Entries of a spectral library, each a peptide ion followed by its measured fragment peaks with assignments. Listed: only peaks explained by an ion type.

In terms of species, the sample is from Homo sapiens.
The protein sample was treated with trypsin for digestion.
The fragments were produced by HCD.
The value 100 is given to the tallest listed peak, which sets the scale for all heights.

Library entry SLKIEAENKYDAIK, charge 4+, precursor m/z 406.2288
1. '1051.546','4' y9
2. '851.469','6' y7
3. '737.420','5' y6
4. '711.386','3' y12^2+
5. '647.340','13' y11^2+
6. '638.833','3' y11-NH3^2+
7. '609.328','19' y5
8. '590.800','7' y10^2+
9. '581.793','7' y10-H2O^2+
10. '571.351','6' b5
11. '526.277','9' y9^2+
12. '490.757','3' y8^2+
13. '481.753','9' y8-H2O^2+
14. '474.600','7' y12^3+
15. '446.264','11' y4
16. '426.238','6' y7^2+
17. '424.295','4' b4-H2O
18. '350.137','6' YDA internal
19. '331.237','10' y3
20. '279.100','4' YD internal
21. '260.199','6' y2
22. '242.188','8' y2-H2O
23. '201.125','10' b2
24. '201.089','4' EA internal
25. '185.130','4' AI internal
26. '173.130','62' a2
27. '173.095','4' EA-CO internal
28. '147.114','31' y1
29. '136.077','12' Imm-Y
30. '130.087','25' y1-NH3
31. '129.103','100' y1-H2O
32. '102.056','13' Imm-E
Estimated probability: 99%

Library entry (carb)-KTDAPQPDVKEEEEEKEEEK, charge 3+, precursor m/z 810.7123
1. '1307.552','10' y10
2. '1178.509','10' y9
3. '1130.514','16' y19^2+ 13C
4. '1130.013','9' y19^2+
5. '1079.489','7' y18^2+
6. '1049.466','10' y8
7. '1021.977','12' y17^2+
8. '986.457','31' y16^2+
9. '978.457','6' b9-NH3
10. '920.425','9' y7
11. '896.414','10' b8
12. '879.387','13' b8-NH3
13. '873.903','24' y14^2+
14. '805.037','12' parent-NH3^3+
15. '791.381','9' y6
16. '767.862','13' y12^2+
17. '718.328','6' y11^2+
18. '684.333','7' b6
19. '667.306','10' b6-NH3
20. '662.338','10' y5
21. '645.274','4' y10-H2O^2+
22. '534.242','9' y4
23. '516.231','4' y4-H2O
24. '459.221','12' b4
25. '442.194','21' b4-NH3
26. '441.210','4' b4-H2O
27. '440.251','4' PDVK internal
28. '438.199','7' PQPD internal
29. '405.199','7' y3
30. '388.183','12' b3
31. '387.188','7' y3-H2O
32. '371.157','14' b3-NH3
33. '312.156','4' PDV internal
34. '288.120','5' TDA internal
35. '276.156','19' y2
36. '273.156','5' b2
37. '258.146','10' y2-H2O
38. '256.130','5' b2-NH3
39. '255.146','6' b2-H2O
40. '226.119','27' PQ internal
41. '217.082','4' TD internal
42. '213.087','5' PD internal
43. '198.124','4' PQ-CO internal
44. '172.108','9' b1
45. '147.113','12' y1
46. '130.087','4' y1-NH3
47. '129.103','100' y1-H2O
Estimated probability: 99%

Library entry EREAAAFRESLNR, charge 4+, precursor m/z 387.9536
1. '757.398','7' y6-NH3
2. '618.322','14' y5
3. '600.313','4' y5-H2O
4. '565.272','2' b10-H2O^2+
5. '557.271','13' b5
6. '539.259','15' b5-H2O
7. '532.288','30' y9^2+
8. '529.277','5' a5
9. '523.773','2' y9-NH3^2+
10. '496.769','100' y8^2+
11. '489.280','14' y4
12. '488.257','9' y8-NH3^2+
13. '487.764','2' y8-H2O^2+
14. '486.233','24' b4
15. '468.222','37' b4-H2O
16. '461.251','62' y7^2+
17. '458.236','9' a4
18. '452.738','8' y7-NH3^2+
19. '452.245','3' y7-H2O^2+
20. '415.195','17' b3
21. '402.247','2' y3
22. '397.185','23' b3-H2O
23. '379.204','5' y6-NH3^2+
24. '375.218','2' AFR internal
25. '289.164','10' y2
26. '286.151','9' b2
27. '272.136','6' y2-NH3
28. '269.124','10' b2-NH3
29. '268.141','16' b2-H2O
30. '234.614','2' b4-H2O^2+
31. '175.120','17' y1
32. '158.093','5' y1-NH3
33. '120.082','18' Imm-F
34. '112.087','4' Imm-R-NH3
Estimated probability: 99%

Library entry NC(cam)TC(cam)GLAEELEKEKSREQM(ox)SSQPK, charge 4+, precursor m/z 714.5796
1. '1160.579','24' y20^2+
2. '1128.583','19' y20-CH4SO^2+
3. '1075.526','27' y18^2+
4. '1044.027','28' y18-CH4SO^2+ 13C
5. '1043.528','19' y18-CH4SO^2+
6. '1039.998','35' y17^2+
7. '1008.006','18' y17-CH4SO^2+
8. '975.490','29' y16^2+
9. '966.975','15' y16-NH3^2+
10. '910.965','15' y15^2+
11. '878.968','19' y15-CH4SO^2+
12. '861.079','20' y22^3+
13. '827.398','29' y21^3+
14. '774.054','42' y20^3+
15. '717.352','53' y18^3+
16. '661.329','13' y11^2+
17. '597.281','17' y10^2+
18. '501.245','69' SREQ internal
19. '411.192','23' y7^2+
20. '331.143','25' C(cam)GL internal
21. '319.107','27' TC(cam)G internal
22. '275.081','71' b2
23. '258.054','14' b2-NH3
24. '244.166','100' y2
25. '226.155','25' y2-H2O
26. '147.113','26' y1
27. '133.043','21' Imm-C(cam)
28. '129.102','55' y1-H2O
Estimated probability: 99%